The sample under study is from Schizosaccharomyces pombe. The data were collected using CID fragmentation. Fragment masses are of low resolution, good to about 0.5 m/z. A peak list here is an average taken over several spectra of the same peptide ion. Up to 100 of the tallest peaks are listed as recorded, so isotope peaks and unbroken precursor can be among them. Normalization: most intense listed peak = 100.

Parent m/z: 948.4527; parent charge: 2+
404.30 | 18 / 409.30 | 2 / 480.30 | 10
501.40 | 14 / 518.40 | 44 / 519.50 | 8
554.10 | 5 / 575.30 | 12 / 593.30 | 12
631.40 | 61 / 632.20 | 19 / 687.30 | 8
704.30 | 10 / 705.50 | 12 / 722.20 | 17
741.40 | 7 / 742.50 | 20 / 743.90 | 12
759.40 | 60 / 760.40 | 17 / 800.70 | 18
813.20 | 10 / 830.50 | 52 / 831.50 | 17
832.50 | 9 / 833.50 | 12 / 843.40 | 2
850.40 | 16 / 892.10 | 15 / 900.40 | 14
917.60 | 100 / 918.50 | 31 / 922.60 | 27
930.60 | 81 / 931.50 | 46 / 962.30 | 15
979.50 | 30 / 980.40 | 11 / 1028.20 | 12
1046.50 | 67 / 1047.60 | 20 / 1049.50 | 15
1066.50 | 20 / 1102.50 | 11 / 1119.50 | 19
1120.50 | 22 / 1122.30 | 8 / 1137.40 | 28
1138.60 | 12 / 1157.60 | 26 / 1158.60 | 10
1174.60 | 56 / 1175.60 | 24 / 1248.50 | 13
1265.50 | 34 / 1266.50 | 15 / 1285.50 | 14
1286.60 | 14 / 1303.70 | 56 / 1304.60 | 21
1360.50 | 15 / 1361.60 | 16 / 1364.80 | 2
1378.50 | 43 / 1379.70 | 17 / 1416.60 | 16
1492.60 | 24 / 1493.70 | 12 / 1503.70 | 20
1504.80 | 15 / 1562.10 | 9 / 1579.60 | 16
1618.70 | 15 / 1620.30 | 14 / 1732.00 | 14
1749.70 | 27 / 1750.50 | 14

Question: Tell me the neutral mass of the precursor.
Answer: 1894.891 Da, found by subtracting 1.00728 from the m/z and multiplying the difference by 2.

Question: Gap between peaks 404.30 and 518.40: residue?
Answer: The separation is 114.10, consistent with asparagine (N) at residue mass 114.04.

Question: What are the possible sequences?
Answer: NYDSLEQESAQLNSGLK
Posterior probability: 0.99

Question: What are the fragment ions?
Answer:
404.30  y4
480.30  b4
518.40  y5
519.50  y5+i
575.30  b5-H2O
593.30  b5
631.40  y6
704.30  b6-H2O
722.20  b6
741.40  y7-H2O
759.40  y7
760.40  y7+i
830.50  y8
831.50  y8+i
833.50  b7-NH3
850.40  b7
900.40  y9-NH3
917.60  y9
918.50  y9+i
962.30  b8-NH3
979.50  b8
980.40  b8+i
1046.50  y10
1047.60  y10+i
1049.50  b9-NH3
1066.50  b9
1119.50  b10-H2O
1120.50  b10-NH3
1137.40  b10
1138.60  b10+i
1157.60  y11-NH3
1158.60  y11-NH3+i
1174.60  y11
1175.60  y11+i
1248.50  b11-NH3
1265.50  b11
1266.50  b11+i
1286.60  y12-NH3
1303.70  y12
1304.60  y12+i
1360.50  b12-H2O
1361.60  b12-NH3
1378.50  b12
1379.70  b12+i
1416.60  y13
1492.60  b13
1493.70  b13+i
1503.70  y14
1504.80  y14+i
1579.60  b14
1618.70  y15 or b15-H2O
1749.70  b16
1750.50  b16+i

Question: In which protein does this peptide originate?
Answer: Sporulation-specific protein 15 (spo15, Q10411), residues 893 to 909.

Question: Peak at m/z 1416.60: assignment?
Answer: The identity of the m/z 1416.60 peak is y13: the last 13 residues (LEQESAQLNSGLK), charge 1+.

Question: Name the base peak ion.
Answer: Peak at m/z 917.60, assigned y9: the last 9 residues (SAQLNSGLK), charge 1+.

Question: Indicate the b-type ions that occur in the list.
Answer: b4, b5, b6, b7, b8, b9, b10, b11, b12, b13, b14 and b16.